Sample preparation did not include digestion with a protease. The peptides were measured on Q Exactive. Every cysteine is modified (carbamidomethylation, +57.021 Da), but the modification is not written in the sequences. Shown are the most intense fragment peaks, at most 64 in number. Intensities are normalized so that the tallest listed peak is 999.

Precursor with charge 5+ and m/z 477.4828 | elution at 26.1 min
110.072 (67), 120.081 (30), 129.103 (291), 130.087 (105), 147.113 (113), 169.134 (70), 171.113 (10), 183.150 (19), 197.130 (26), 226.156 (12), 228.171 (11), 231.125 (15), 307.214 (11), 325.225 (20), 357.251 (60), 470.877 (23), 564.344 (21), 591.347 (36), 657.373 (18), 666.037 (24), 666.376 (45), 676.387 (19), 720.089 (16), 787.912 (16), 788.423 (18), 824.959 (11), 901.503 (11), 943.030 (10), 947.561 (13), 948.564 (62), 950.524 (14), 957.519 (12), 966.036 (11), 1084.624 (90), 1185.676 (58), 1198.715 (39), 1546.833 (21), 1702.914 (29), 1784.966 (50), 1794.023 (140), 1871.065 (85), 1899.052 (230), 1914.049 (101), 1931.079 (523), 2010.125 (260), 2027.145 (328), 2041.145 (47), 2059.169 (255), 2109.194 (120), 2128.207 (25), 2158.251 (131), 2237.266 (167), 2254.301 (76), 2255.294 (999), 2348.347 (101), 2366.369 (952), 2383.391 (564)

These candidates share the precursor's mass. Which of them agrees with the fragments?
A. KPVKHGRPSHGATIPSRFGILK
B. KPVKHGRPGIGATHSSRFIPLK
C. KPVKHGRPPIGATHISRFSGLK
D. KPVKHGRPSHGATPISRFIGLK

It is B, KPVKHGRPGIGATHSSRFIPLK. Matched b and y ions per candidate: 12 for A, 22 for B, 11 for C and 12 for D.

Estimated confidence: 0.99
Fragment ions:
110.072: imm. H
120.081: imm. F
129.103: y1-H2O
130.087: y1-NH3
147.113: y1
169.134: int PV-CO
171.113: int GI
197.130: int PV
226.156: b2
228.171: int VK
307.214: b3-H2O
325.225: b3
357.251: y3
564.344: b11++
591.347: b12-NH3++
657.373: y12++
676.387: b19+++
720.089: y20+++
947.561: y8
957.519: b18++
966.036: y18++
1084.624: y9
1185.676: y10
1198.715: b12
1794.023: y17
1914.049: b18
1931.079: y18
2010.125: b19-NH3
2027.145: b19
2041.145: y19-H2O
2059.169: y19
2158.251: y20
2237.266: b21
2255.294: y21
2383.391: precursor